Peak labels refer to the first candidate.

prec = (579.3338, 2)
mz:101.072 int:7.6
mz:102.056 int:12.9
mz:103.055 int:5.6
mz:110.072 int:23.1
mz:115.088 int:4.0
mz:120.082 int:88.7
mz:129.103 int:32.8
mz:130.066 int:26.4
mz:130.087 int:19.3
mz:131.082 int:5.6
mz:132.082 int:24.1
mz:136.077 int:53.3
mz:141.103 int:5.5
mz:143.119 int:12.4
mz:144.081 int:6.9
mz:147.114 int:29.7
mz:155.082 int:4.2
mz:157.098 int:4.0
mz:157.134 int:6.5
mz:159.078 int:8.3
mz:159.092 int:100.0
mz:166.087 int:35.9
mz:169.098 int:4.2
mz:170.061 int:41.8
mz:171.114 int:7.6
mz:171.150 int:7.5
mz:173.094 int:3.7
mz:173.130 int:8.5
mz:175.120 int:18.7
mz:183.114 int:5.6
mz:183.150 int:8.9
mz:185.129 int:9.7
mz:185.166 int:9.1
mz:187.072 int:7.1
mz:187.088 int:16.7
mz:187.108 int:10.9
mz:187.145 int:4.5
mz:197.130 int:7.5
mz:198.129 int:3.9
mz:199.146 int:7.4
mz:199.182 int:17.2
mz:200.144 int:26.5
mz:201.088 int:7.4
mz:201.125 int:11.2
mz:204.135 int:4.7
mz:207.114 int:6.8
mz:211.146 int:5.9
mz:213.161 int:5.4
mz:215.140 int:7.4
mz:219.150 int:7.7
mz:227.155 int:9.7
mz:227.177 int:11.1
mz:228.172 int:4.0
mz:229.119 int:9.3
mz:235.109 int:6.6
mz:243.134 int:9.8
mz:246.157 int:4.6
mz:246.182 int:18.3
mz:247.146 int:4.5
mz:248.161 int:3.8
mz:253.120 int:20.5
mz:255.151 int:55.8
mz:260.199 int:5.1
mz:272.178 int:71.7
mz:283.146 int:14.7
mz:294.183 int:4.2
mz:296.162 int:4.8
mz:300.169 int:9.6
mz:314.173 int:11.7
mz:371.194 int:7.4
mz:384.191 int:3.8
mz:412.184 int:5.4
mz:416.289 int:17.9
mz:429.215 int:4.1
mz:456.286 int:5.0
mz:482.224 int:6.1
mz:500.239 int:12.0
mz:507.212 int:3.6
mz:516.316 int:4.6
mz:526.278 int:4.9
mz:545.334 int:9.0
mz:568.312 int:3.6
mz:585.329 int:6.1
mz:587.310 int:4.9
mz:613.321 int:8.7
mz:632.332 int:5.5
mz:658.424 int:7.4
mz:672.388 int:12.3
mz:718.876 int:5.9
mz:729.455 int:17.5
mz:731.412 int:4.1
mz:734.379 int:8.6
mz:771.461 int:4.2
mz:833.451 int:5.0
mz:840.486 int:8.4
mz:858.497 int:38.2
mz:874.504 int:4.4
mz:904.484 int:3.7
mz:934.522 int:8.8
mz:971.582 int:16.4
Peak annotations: Imm-E at 102.056; y1-H2O at 129.103; y1-NH3 at 130.087; y1 at 147.114; Imm-W at 159.092; y2-H2O at 228.172; y2 at 246.182; a2 at 272.178; int. LEA-H2O at 296.162; b2 at 300.169; int. LEA at 314.173; int. ALEG at 371.194; y4 at 416.289; b3 at 429.215; y5 at 545.334; y7 at 729.455; y8-H2O at 840.486; y8 at 858.497; y9 at 971.582
Suggested sequence: WLEALEGIVK
Assignment confidence: almost certain, 99%
Lower-ranked matches: none close
Modified residues: none; Elemental formula: C55H88N12O15; Monoisotopic mass: 1156.6492 Da; Precursor error: +3.3 ppm; Share of listed intensity explained: 32%; Bond coverage: 7 of 9; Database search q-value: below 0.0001; Protein match: Het1p (HET1, A0A1D8PPA5); Position in protein: 173-182; Residues the ladder does not order: A4-L5, G7-I8

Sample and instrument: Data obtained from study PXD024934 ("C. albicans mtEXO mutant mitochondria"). Taxon: Candida albicans. The digestion used trypsin. Spectra were acquired by HCD fragmentation; the instrument was LTQ Orbitrap Elite.